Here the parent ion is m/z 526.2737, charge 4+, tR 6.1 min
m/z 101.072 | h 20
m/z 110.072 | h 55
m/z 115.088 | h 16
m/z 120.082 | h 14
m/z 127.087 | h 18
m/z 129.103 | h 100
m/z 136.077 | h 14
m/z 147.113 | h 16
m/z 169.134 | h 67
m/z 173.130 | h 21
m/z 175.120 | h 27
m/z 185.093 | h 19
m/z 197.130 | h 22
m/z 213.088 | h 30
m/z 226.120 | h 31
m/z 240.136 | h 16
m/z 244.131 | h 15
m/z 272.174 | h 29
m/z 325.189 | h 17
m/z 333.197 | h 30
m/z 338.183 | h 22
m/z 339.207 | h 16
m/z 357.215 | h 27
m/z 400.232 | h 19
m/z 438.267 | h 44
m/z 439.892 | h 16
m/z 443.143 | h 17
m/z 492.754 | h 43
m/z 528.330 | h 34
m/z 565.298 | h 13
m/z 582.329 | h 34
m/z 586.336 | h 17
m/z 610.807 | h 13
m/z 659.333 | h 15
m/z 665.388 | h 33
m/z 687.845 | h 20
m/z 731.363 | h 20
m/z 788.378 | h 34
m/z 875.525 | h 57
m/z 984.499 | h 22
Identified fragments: 175.120: y1 | 272.174: y2 | 400.232: y3 | 528.330: y4 | 665.388: y5 | 333.197: y5++ | 875.525: y7 | 438.267: y7++ | 610.807: y10++ | 659.333: y11++ | 439.892: y11+++ | 687.845: y12++ | 731.363: y13++ | 443.143: int. PDDD | 101.072: immonium Q | 110.072: immonium H | 136.077: immonium Y
Candidate sequences:
- HVYKLSGPDDDPLHKQPR (99%)
Modifications: none | Monoisotopic mass: 2101.0705 Da | Matched intensity: 42% | Bonds covered: 10 of 17 | Order taken from the database: H1-L5, P12-L13

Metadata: The sample was obtained from Homo sapiens. Sample details: strain: HUVEC (primary human umbilical vein endothelial cells); material: endothelial cells; extract: cytoplasmic protein fraction; treatment: untreated control; method: Q Exactive, data-dependent acquisition, label-free. Fragmented by HCD.